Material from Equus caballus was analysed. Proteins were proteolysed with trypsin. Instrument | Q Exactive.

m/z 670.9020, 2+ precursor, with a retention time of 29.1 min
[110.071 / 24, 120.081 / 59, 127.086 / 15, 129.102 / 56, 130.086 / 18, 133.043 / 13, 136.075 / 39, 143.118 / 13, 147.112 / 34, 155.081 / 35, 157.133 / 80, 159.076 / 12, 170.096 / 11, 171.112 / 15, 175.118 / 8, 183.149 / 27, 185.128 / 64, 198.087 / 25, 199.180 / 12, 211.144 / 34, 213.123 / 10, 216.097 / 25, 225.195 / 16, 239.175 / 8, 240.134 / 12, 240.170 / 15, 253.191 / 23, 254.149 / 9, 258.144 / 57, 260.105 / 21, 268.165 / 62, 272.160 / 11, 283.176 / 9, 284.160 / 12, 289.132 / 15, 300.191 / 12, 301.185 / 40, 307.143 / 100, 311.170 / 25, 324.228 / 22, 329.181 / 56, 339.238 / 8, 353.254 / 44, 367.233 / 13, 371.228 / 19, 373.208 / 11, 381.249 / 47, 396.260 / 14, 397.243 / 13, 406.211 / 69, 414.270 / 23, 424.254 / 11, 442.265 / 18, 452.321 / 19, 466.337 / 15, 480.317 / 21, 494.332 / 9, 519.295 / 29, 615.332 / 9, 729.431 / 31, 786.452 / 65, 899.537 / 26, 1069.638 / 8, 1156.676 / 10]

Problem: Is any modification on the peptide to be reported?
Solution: Yes, this peptide carries carbamidomethylation on C12.

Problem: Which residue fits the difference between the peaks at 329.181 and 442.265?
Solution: The gap equals 113.084 and corresponds to leucine or isoleucine (L/I), which has a residue mass of 113.084.

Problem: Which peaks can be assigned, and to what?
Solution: 307.143 y2, 157.133 a2, 406.211 y3, 786.452 y7, 185.128 b2, 268.165 internal-IGP, 258.144 internal-SGL, 129.102 y1-H2O, 329.181 b4, 381.249 internal-LIGP, 301.185 a4, 147.112 y1, 729.431 y6, 519.295 y4, 899.537 y8, 198.087 internal-ASG-H2O, 311.170 b4-H2O, 216.097 internal-ASG, 414.270 a5, 324.228 internal-PLI, 371.228 internal-SGLI, 442.265 b5, 130.086 y1-NH3, 289.132 y2-H2O, 133.043 immonium C(cam), 240.134 internal-SGL-H2O, 424.254 b5-H2O, 272.160 b3, 1156.676 y11, 254.149 b3-H2O, 1069.638 y10

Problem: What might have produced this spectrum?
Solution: IASGLIGPLIVC(+57.02)K (very high, 99%)

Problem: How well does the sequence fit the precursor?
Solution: Calculation gives m/z 670.9021, hence an error of -0.2 ppm.

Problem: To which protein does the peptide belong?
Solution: Ceruloplasmin (CP, F6PQ46), residues 188 to 200.

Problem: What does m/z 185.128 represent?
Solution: m/z 185.128 represents b2, namely the first 2 residues (IA), charge 1+.

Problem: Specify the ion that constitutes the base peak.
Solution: The ion y2 accounts for m/z 307.143: the last 2 residues (CK), charge 1+.